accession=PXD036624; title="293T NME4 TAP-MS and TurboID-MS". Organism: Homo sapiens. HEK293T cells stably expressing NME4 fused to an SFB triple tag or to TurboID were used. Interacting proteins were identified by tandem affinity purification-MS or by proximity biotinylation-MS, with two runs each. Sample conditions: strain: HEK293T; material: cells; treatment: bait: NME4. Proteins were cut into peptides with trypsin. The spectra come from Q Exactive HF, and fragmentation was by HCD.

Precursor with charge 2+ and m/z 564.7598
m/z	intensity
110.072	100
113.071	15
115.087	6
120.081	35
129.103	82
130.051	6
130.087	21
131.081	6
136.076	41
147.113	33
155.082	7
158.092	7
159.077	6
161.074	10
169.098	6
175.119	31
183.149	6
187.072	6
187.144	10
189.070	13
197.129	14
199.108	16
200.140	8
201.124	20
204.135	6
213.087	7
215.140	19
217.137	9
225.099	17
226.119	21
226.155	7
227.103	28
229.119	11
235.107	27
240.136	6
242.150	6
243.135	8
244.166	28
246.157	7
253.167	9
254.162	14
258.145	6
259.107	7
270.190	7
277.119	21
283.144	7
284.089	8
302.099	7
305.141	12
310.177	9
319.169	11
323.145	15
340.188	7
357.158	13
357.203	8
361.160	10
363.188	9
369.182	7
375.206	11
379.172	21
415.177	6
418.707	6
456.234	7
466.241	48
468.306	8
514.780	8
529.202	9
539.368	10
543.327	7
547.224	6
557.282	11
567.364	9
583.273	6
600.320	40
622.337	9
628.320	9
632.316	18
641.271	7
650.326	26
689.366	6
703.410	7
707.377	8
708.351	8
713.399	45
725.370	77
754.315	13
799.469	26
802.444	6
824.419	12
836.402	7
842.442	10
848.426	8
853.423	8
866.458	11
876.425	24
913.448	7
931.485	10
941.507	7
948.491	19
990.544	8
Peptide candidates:
  (ac)-DFSHPQMPK, 0.45
Neutral mass: 1127.505 Da
Fragment ions: y1 (147.113), y2 (244.166), y3 (375.206), y5 (600.320), y7 (824.419), b4 (529.202), b6 (754.315), y1-H2O (129.103), y1-NH3 (130.087), y2-H2O (226.155), a1 (130.051), a2 (277.119), internal PQM (357.158), immonium H (110.072), immonium F (120.081)